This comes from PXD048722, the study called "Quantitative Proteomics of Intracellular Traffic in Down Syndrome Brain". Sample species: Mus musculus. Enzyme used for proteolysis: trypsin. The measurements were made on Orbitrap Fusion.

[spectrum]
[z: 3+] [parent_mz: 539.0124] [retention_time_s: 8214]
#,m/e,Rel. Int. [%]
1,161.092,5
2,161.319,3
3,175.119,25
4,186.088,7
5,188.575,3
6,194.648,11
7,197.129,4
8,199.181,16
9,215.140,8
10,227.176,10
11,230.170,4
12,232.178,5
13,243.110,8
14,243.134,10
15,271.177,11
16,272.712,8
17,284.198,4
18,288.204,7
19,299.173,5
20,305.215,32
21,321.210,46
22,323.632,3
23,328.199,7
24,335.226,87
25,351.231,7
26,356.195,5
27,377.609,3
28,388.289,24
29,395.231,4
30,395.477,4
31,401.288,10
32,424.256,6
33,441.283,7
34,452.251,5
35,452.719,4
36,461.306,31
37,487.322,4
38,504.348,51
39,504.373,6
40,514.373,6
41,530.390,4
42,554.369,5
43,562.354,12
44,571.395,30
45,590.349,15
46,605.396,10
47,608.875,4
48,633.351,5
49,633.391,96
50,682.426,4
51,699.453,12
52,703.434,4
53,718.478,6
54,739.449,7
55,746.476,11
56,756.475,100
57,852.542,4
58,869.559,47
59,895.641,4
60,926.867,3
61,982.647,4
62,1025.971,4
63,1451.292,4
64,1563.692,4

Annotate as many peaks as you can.
756.475 [y7], 633.391 [b3], 504.348 [b2], 869.559 [y8], 305.215 [intact tag], 571.395 [y5], 175.119 [y1], 199.181 [int. LL-CO], 562.354 [int. K[TMTpro]E], 699.453 [y6], 271.177 [y2-NH3], 746.476 [b4], 227.176 [int. LL], 243.134 [int. EL], 401.288 [y3], 605.396 [a3], 243.110 [int. GQG], 215.140 [int. EL-CO], 186.088 [int. GQ], 739.449 [y7-NH3], 288.204 [y2], 514.373 [y4], 718.478 [a4], 356.195 [int. LGQG], 299.173 [int. LGQ], 554.369 [y5-NH3], 682.426 [y6-NH3], 982.647 [y9], 487.322 [b2-NH3], 284.198 [int. LLG]

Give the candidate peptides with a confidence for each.
AK[TMTpro]ELLGQGLLLR (confidence 99%)

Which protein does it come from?
Eukaryotic translation initiation factor 3 subunit C (Eif3c, Q8R1B4), residues 640 to 651.

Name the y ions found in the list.
y1, y2, y3, y4, y5, y6, y7, y8 and y9.

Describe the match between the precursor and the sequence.
The calculated m/z is 539.0124, so the error is 0.0 ppm.